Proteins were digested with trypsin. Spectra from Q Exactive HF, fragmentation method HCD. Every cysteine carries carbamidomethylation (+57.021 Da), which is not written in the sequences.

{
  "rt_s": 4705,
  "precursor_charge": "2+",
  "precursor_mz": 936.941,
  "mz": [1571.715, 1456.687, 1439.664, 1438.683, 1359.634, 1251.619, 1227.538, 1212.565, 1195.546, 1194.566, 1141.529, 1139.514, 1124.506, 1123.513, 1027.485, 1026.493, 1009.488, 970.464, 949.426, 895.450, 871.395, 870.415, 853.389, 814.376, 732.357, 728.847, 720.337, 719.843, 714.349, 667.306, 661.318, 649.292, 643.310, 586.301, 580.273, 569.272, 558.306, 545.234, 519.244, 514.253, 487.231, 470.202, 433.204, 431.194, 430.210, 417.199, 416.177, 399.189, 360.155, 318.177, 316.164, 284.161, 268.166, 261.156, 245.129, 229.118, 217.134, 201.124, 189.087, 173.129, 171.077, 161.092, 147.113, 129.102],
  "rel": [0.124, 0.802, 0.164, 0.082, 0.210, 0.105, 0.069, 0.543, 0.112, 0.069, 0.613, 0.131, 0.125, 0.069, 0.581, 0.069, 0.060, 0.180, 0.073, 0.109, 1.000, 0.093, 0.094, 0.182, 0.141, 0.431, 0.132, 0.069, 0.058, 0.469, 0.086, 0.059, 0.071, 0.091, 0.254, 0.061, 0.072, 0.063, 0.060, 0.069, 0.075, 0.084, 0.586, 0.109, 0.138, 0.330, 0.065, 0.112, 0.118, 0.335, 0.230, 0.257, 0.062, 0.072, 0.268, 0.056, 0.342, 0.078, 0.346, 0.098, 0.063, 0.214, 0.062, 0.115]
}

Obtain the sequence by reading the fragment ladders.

The precursor ion at m/z 936.941 carries charge 2+, so its neutral mass is 1871.867 Da.

In the y series, reading runs from the C-terminus and begins at water plus a proton (19.018):
y1 147.113: +128.095 = K
y2 261.156: +114.043 = N
y3 318.177: +57.021 = G
y4 433.204: +115.027 = a mass that would fit D
y5 580.273: +147.069 = F
y6 667.306: +87.033 = S
y7 814.376: +147.070 = F
y8 871.395: +57.019 = G
y9 970.464: +99.069 = V
y10 1027.485: +57.021 = G
y11 1141.529: +114.044 = N
y12 1212.565: +71.036 = A
y13 1359.634: +147.069 = F
y14 1456.687: +97.053 = P
y15 1571.715: +115.028 = D
The whole peptide (MH+) lies 301.16 above the last y ion, matching a gap, left open

b series | from N-terminus | start H+ (1.007):
b2 189.087: +188.080 = a gap that could be G + M, or S + T
b4 417.199: +228.112 = a gap that could be D + L/I, or E + V, or M + P
b5 514.253: +97.054 = P
b6 661.318: +147.065 = F
b7 732.357: +71.039 = A

The complement of y 1571.715 lies 113.08 from b 189.087: L/I

These singly charged ions give only part of the sequence: {188.080}LDPFANGVGFSF{115.027}GNK. I and L are not distinguished.

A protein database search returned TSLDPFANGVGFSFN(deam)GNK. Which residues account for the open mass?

- TS: calculated 188.080, observed 188.080
- N(deam): calculated 115.027, observed 115.027
The whole peptide comes to 1871.869 Da, against 1871.867 measured.

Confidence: 0.99
Annotation: {"129.102": "y1-H2O", "147.113": "y1", "161.092": "a2", "171.077": "b2-H2O", "173.129": "internal SL-CO", "189.087": "b2", "201.124": "internal SL", "217.134": "internal PF-CO", "229.118": "internal LD", "245.129": "internal PF", "261.156": "y2", "284.161": "b3-H2O", "316.164": "internal PFA", "318.177": "y3", "360.155": "internal DPF", "399.189": "b4-H2O", "416.177": "y4-NH3", "417.199": "b4", "430.210": "internal PFAN", "431.194": "internal DPFA", "433.204": "y4", "487.231": "internal PFANG", "514.253": "b5", "580.273": "y5", "586.301": "internal PFANGV", "643.310": "b6-H2O", "649.292": "y6-H2O", "661.318": "b6", "667.306": "y6", "714.349": "b7-H2O", "719.843": "y14-H2O++", "720.337": "y14-NH3++", "728.847": "y14++", "732.357": "b7", "814.376": "y7", "853.389": "y8-H2O", "871.395": "y8", "970.464": "y9", "1027.485": "y10", "1123.513": "y11-H2O", "1124.506": "y11-NH3", "1141.529": "y11", "1194.566": "y12-H2O", "1195.546": "y12-NH3", "1212.565": "y12", "1359.634": "y13", "1438.683": "y14-H2O", "1439.664": "y14-NH3", "1456.687": "y14", "1571.715": "y15"}